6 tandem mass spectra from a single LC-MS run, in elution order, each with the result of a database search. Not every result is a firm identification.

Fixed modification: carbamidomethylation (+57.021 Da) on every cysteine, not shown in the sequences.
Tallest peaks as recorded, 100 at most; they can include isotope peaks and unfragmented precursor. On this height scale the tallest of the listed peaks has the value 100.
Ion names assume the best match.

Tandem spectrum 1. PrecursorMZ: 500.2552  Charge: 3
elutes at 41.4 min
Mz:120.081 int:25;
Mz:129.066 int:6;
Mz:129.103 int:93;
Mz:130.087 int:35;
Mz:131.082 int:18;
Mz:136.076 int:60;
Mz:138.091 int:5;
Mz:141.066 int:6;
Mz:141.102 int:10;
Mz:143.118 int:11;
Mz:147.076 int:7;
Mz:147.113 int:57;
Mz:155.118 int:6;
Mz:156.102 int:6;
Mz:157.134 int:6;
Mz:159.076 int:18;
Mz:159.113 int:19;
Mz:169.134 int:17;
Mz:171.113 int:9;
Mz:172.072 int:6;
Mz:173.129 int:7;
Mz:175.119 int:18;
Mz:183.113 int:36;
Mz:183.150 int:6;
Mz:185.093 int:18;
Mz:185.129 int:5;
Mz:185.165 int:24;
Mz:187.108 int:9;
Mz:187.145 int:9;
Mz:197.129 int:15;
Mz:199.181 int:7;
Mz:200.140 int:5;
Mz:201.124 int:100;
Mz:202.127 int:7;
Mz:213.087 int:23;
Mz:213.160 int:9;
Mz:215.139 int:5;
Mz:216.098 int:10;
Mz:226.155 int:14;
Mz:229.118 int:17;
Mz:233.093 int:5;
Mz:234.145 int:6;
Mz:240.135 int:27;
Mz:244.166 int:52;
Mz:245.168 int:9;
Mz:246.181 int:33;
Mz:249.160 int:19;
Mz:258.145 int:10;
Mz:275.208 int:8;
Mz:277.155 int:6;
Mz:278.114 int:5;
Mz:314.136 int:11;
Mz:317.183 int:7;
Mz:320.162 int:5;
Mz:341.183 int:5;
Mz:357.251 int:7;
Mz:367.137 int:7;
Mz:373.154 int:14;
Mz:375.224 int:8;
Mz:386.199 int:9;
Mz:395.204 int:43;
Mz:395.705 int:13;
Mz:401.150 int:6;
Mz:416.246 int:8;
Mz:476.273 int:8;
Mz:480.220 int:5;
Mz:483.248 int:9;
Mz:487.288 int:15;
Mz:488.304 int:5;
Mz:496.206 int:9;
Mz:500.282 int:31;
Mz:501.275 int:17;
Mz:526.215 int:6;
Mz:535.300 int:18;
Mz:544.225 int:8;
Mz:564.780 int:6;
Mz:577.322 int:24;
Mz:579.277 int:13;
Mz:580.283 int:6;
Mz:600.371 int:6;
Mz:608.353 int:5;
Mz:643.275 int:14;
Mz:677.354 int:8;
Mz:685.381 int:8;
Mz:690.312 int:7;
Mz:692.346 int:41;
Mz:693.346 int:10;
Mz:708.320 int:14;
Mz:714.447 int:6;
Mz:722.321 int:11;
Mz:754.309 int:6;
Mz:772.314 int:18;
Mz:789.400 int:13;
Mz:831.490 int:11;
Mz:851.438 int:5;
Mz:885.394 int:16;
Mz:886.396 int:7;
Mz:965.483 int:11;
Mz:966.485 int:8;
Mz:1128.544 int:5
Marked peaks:
ion	m/z
y1	147.113
y2	244.166
y3	357.251
y5	608.353
y7	851.438
y8	965.483
y8++	483.248
y9	1128.544
y9++	564.780
b2	159.076
b3	258.145
y1-H2O	129.103
y1-NH3	130.087
y2-H2O	226.155
b2-H2O	141.066
b3-H2O	240.135
a2	131.082
internal-DNH	367.137
internal-DNHL	480.220
immonium Y	136.076
y2 iso1	245.168
y8 iso1	966.485
Peptide call: ASVLYNQDNHLPK (probable)

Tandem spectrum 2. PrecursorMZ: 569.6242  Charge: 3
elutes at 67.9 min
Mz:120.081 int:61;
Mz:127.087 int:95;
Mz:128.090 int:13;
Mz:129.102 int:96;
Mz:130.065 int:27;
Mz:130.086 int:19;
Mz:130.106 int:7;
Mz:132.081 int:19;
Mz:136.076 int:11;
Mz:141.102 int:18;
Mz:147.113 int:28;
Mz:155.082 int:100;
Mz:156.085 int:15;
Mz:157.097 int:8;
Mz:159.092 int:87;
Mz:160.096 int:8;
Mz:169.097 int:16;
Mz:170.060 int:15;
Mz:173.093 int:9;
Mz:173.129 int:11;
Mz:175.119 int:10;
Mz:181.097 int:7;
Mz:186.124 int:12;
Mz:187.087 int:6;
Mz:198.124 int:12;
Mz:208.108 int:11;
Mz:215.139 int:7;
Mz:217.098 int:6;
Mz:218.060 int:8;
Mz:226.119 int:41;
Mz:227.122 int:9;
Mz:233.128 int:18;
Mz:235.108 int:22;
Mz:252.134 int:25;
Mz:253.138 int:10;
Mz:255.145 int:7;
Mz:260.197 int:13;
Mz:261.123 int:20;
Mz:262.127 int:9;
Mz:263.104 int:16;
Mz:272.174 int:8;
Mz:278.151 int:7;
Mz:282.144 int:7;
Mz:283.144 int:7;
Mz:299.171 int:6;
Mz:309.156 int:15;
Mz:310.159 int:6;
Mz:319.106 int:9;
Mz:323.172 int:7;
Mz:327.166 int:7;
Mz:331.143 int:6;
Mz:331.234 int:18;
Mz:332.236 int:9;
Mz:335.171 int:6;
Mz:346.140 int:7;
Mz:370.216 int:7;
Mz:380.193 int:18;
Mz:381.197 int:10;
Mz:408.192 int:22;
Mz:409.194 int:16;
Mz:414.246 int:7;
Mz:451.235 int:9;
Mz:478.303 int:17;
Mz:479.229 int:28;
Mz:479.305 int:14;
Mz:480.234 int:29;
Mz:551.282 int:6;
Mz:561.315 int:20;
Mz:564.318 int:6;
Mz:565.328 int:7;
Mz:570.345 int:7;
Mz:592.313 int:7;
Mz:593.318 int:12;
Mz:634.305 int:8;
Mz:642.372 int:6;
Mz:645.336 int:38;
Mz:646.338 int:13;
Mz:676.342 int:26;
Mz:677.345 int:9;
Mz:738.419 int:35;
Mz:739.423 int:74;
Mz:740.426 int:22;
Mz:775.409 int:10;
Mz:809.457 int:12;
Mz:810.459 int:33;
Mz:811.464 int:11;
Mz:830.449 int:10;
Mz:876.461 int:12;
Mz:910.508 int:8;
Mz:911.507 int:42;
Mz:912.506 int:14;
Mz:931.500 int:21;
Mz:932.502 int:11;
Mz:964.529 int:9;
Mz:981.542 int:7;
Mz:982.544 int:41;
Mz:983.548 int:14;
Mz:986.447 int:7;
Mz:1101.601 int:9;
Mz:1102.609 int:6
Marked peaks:
ion	m/z
y1	147.113
y5	645.336
y5++	323.172
y7	830.449
y8	931.500
y10	1101.601
b2	157.097
y1-NH3	130.086
a2	129.102
internal-TCG	319.106
internal-CGI	331.143
immonium W	159.092
a2 iso1	130.106
immonium W iso1	160.096
y5 iso1	646.338
y8 iso1	932.502
y10 iso1	1102.609
Peptide call: GVWTCGITGKPTNWK via the M+2 peak (probable)

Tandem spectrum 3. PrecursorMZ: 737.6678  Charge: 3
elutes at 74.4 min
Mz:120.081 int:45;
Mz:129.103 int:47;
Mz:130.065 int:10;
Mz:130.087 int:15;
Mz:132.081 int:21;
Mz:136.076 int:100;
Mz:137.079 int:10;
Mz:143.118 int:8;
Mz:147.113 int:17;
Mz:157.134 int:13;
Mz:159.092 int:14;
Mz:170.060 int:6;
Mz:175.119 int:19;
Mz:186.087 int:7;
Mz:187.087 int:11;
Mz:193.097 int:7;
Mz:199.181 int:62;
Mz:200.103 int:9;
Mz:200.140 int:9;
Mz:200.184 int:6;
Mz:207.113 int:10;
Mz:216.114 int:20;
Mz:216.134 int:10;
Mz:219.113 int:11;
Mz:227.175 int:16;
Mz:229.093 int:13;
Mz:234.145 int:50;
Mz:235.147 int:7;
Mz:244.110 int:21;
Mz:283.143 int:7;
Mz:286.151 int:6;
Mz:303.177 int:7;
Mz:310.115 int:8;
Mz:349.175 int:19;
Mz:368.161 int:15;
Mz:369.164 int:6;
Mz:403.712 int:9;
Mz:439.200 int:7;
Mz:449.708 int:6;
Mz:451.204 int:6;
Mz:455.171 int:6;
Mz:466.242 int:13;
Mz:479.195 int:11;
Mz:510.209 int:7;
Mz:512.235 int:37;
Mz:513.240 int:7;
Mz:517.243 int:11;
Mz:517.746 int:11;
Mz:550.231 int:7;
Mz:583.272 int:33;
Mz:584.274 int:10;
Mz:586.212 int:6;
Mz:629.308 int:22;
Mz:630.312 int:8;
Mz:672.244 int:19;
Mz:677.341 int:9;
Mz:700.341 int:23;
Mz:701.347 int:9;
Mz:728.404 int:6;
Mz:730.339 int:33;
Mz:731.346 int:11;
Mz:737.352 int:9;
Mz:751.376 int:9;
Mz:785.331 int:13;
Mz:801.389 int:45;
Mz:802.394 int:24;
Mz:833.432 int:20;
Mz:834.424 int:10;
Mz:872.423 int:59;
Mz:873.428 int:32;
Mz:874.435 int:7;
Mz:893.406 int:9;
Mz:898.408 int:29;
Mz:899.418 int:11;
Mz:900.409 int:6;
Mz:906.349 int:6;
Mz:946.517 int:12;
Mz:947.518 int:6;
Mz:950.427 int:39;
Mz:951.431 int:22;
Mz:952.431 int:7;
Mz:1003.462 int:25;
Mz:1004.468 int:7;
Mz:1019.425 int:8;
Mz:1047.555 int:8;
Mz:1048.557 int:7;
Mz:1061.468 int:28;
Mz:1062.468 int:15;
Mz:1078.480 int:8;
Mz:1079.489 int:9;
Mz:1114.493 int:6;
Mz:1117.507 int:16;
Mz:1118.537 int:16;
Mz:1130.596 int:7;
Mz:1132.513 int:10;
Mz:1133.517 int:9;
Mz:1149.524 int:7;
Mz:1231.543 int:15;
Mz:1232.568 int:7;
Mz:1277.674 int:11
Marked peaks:
ion	m/z
y1	147.113
y2	234.145
y3	349.175
y4	512.235
y5	583.272
y6	730.339
y7	893.406
y8	950.427
y9	1078.480
y10	1149.524
b2	227.175
b7	751.376
b8	898.408
b8++	449.708
b9	1061.468
b10	1132.513
y1-H2O	129.103
y1-NH3	130.087
y2-H2O	216.134
b10-H2O	1114.493
a2	199.181
internal-QG	186.087
internal-AQ	200.103
internal-FA	219.113
internal-GDH	310.115
internal-GYF	368.161
internal-GYFA	439.200
immonium F	120.081
immonium Y	136.076
immonium Y iso1	137.079
a2 iso1	200.184
y2 iso1	235.147
internal-GYF iso1	369.164
y4 iso1	513.240
y5 iso1	584.274
y6 iso1	731.346
b8 iso1	899.418
y8 iso1	951.431
y8 iso2	952.431
b9 iso1	1062.468
y9 iso1	1079.489
b10 iso1	1133.517
Peptide call: IIGDHTNM[Oxidation]YAQGYFAYDSK via the M+1 peak (secure)

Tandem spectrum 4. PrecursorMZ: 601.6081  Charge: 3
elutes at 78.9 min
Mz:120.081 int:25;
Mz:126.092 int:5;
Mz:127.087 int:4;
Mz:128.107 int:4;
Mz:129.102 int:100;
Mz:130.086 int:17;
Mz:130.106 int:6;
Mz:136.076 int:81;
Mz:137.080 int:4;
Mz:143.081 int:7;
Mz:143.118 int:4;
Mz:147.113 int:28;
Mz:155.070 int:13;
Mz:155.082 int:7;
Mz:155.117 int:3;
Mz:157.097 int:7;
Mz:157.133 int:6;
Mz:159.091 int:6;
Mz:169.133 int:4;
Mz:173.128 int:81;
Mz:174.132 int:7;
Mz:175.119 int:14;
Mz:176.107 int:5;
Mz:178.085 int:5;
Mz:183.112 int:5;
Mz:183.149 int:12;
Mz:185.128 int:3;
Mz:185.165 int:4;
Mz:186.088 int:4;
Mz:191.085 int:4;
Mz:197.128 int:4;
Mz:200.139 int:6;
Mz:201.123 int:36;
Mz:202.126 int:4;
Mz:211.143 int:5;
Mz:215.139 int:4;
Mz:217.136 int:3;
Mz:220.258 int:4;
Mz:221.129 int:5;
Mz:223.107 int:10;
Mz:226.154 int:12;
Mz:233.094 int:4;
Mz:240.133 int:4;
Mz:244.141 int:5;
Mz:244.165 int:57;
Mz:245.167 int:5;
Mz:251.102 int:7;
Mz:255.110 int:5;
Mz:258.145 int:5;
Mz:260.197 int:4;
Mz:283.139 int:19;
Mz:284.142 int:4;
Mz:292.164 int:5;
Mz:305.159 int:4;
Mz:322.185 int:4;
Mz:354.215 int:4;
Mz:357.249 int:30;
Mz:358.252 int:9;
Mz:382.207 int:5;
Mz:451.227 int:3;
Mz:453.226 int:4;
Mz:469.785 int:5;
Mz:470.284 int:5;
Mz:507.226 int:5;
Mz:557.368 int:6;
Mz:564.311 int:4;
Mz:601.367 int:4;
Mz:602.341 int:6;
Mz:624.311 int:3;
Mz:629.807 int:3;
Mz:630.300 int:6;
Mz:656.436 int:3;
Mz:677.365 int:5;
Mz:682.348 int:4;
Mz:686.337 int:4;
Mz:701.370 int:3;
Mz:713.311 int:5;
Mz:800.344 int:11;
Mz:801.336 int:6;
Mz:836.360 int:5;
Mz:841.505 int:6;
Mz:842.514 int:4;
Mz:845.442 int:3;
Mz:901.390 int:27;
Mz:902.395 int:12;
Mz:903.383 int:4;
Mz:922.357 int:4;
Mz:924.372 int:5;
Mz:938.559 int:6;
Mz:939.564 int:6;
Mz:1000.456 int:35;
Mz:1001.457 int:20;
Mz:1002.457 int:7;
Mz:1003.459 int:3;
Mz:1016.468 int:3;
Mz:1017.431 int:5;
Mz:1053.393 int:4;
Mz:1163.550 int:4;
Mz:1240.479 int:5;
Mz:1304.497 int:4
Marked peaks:
ion	m/z
y1	147.113
y2	244.165
y7++	451.227
y8	1016.468
y9	1163.550
b2	157.097
y1-NH3	130.086
y2-H2O	226.154
a2	129.102
a3	292.164
immonium F	120.081
immonium Y	136.076
a2 iso1	130.106
immonium Y iso1	137.080
y2 iso1	245.167
Peptide call: GVYSMTFDHYEEVPK via the M+1 peak (secure)

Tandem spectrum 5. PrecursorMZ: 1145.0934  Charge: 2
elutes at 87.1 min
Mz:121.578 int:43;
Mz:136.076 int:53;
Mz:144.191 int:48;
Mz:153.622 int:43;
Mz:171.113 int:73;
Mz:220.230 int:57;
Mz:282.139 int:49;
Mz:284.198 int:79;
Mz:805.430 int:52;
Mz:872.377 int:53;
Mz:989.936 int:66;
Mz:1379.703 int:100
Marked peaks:
ion	m/z
y7	805.430
y13	1379.703
b2	171.113
b3	284.198
immonium Y	136.076
Peptide call: AVIVNSPNNPSGAVYSEDTILK via the M+1 peak (uncertain)

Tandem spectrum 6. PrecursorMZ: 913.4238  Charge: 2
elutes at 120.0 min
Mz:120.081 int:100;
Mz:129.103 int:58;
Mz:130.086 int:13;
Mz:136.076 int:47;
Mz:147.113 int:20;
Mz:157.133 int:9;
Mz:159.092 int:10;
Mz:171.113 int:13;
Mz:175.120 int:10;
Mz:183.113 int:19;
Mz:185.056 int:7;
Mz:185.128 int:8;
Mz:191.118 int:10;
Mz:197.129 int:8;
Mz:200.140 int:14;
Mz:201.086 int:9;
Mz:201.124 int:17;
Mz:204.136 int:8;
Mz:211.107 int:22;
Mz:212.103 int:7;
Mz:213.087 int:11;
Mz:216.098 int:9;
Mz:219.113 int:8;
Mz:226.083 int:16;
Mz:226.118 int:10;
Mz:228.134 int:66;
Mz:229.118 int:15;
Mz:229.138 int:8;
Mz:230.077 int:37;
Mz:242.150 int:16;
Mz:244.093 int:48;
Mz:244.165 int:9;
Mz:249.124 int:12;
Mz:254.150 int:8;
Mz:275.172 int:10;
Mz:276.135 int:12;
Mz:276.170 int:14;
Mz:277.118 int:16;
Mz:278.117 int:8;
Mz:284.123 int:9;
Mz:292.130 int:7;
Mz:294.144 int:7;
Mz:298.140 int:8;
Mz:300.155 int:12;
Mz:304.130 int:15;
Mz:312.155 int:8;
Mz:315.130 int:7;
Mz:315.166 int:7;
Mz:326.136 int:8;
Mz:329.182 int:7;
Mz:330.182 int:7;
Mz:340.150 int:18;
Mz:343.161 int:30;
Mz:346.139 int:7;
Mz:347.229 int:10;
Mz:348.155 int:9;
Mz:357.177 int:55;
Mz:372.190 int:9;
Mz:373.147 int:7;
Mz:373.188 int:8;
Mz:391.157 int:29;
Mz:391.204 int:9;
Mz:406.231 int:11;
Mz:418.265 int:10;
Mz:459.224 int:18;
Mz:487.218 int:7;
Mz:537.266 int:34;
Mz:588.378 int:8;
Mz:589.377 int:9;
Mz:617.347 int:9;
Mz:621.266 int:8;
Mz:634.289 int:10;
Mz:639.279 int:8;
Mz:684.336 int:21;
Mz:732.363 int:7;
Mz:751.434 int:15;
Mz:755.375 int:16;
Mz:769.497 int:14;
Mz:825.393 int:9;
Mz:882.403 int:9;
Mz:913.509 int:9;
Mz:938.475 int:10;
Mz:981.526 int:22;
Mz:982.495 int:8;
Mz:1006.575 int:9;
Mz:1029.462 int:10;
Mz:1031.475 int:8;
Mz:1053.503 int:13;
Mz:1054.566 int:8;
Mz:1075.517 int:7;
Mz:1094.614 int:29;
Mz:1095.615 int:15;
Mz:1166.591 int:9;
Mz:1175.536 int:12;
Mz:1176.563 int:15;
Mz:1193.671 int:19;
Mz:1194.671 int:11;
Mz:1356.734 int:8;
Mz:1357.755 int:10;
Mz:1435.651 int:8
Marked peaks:
ion	m/z
y2	294.144
y4	537.266
y5	684.336
y6	755.375
y8	1031.475
y10	1175.536
b2	228.134
b3	357.177
y2-H2O	276.135
y2-NH3	277.118
y3-H2O	391.157
b2-NH3	211.107
b3-NH3	340.150
b4-NH3	487.218
b5-NH3	634.289
a2	200.140
a3	329.182
internal-FGS	292.130
internal-FEA	348.155
internal-KDQ	372.190
immonium F	120.081
b2 iso1	229.138
Peptide call: INEFFGSFEAFKDQF (secure)
Termini: one end was not made by the enzyme

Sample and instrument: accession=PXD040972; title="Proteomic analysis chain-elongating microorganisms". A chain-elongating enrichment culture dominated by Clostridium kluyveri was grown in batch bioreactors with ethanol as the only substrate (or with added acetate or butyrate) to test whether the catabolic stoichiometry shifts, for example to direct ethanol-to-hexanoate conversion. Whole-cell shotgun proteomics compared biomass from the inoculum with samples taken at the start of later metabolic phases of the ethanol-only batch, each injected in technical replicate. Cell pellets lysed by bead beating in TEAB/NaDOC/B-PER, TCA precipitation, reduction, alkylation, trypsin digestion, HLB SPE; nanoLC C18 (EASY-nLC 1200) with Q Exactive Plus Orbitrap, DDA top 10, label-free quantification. The sample: organism: Clostridium kluyveri-dominated enrichment culture; material: cell pellet; medium: mineral medium. Protease used: trypsin. Fragmentation was done with HCD.